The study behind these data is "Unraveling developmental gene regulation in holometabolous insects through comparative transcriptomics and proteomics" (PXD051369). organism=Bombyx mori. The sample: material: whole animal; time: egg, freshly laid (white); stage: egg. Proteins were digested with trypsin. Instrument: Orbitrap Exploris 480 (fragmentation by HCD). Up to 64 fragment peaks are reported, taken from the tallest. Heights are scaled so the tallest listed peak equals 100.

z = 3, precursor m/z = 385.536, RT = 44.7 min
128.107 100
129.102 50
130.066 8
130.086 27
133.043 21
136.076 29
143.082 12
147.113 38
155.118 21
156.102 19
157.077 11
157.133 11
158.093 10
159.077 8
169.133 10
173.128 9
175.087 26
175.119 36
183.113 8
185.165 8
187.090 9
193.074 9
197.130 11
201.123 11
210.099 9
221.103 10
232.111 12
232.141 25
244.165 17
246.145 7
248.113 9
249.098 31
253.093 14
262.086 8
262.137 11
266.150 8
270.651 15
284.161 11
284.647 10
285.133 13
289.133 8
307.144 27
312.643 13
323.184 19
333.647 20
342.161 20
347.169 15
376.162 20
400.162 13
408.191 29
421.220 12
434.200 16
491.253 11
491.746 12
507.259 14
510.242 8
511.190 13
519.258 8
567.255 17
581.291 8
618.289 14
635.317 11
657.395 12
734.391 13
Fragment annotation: y1 +K = 147.113, y2 +C[Carbamidomethyl] = 307.144, y3 +T = 408.191, y4 +V = 507.259, y5 +Q = 635.317, y6 +V = 734.391, b1 +[Acetyl]-I = 156.102, b2 +Q = 284.161, b3 +H = 421.220, y1-18 = 129.102, y1-17 = 130.086, y2-18 = 289.133, y5-17 = 618.289, y8-18^2 = 491.253, y8-17^2 = 491.746, b2-18 = 266.150, a1 = 128.107, Imm-C(cam) = 133.043
Possible peptides:
1. [Acetyl]-IQHVQVTC[Carbamidomethyl]K [probable]
Modifications: acetylation on the N-terminus and carbamidomethylation on C8
Calculated monoisotopic mass: 1153.5914 Da
Intensity explained: 40%
Backbone bonds with an ion: 8 of 8
Neutral mass: 1153.586 Da